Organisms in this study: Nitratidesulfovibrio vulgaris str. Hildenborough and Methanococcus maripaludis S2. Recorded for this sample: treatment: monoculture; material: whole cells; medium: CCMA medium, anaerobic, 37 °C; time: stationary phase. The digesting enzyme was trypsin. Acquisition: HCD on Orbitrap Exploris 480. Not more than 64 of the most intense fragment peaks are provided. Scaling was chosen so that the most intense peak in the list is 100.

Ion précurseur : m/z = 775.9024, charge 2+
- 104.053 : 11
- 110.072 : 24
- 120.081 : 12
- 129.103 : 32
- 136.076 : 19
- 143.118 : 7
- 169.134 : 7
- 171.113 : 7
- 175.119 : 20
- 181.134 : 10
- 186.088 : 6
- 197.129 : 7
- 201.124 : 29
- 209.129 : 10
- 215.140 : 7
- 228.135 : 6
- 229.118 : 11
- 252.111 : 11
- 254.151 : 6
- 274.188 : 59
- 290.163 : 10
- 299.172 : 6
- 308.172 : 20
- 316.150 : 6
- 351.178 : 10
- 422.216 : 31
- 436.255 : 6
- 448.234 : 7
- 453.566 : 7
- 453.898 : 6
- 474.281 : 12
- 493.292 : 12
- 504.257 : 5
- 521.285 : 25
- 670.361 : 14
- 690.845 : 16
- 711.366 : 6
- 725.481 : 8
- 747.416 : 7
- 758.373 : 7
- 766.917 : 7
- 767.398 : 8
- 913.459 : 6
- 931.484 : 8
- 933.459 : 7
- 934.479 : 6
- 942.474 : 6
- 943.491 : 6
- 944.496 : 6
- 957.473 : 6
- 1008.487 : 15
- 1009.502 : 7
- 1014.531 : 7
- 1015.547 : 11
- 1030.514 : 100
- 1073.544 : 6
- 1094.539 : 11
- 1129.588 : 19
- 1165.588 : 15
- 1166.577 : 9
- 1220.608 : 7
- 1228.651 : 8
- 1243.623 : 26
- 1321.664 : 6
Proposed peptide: GIHNVPSAWDWLR, 99%
Chemical formula: C72H103N21O18
Calculated mass: 1549.7790 Da
Intensity explained: 46%
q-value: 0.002
Protein's organism: Methanococcus maripaludis
Termini: one end was not made by the enzyme
Assigned peaks: 175.12 is y_1; 474.28 is y_3; 933.46 is y_7; 1030.51 is y_8; 1129.59 is y_9; 1243.62 is y_10; 690.85 is y_11++; 171.11 is b_2; 308.17 is b_3; 422.22 is b_4; 521.29 is b_5; 290.16 is b_3-H2O; 504.26 is b_5-NH3; 143.12 is a_2; 493.29 is a_5; 169.13 is internal VP-CO; 197.13 is internal VP; 252.11 is internal HN; 351.18 is internal HNV; 448.23 is internal HNVP; 110.07 is imm(H)